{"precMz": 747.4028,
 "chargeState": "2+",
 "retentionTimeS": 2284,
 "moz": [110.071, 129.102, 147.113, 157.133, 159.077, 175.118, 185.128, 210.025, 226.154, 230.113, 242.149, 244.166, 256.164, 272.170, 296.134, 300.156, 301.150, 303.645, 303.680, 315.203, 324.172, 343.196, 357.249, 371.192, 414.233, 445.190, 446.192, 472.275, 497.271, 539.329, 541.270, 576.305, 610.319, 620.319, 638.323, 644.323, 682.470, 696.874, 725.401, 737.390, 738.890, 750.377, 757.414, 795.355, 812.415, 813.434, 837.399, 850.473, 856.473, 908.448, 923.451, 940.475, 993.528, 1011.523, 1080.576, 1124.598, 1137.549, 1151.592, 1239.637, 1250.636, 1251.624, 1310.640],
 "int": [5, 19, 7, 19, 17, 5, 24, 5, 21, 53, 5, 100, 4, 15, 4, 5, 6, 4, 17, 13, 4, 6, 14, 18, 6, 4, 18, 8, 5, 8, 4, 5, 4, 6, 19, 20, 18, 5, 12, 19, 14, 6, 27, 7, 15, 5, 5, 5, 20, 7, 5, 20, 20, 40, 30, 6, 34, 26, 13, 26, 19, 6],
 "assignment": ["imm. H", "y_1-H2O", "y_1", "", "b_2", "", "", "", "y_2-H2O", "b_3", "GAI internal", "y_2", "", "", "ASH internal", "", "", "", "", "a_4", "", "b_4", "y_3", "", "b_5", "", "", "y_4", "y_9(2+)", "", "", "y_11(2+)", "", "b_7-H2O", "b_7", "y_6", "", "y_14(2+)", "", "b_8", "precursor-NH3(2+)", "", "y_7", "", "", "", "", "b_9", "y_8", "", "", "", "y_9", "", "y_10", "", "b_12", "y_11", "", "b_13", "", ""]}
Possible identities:
1. TGAIASHVLGDDLPK | 99%
PTMs: none
Molecular formula: C65H108N18O22
Monoisotopic mass: 1492.7886 Da
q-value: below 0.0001
Observed mass: 1492.791 Da
Probable second peptide in the scan: ALADIAQSGEGPLPR, 2+, precursor 747.90. Ions: y_1 175.118, b_2 185.128, b_3 256.164, y_2 272.170, b_4 371.192, y_5 539.329, y_10 1011.523, y_11 1124.598

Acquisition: Derived from Burkholderia sp. H5.7(2011). Conditions of this sample: strain: SRS-46; genome: SAMN08567954; material: cells; treatment: untreated (no uranium); dose: 0 µM uranium; time: 1 day; medium: 4 M medium with 0.04% yeast extract. Proteins were proteolysed with trypsin. The mass spectrometer used for acquisition was Q Exactive.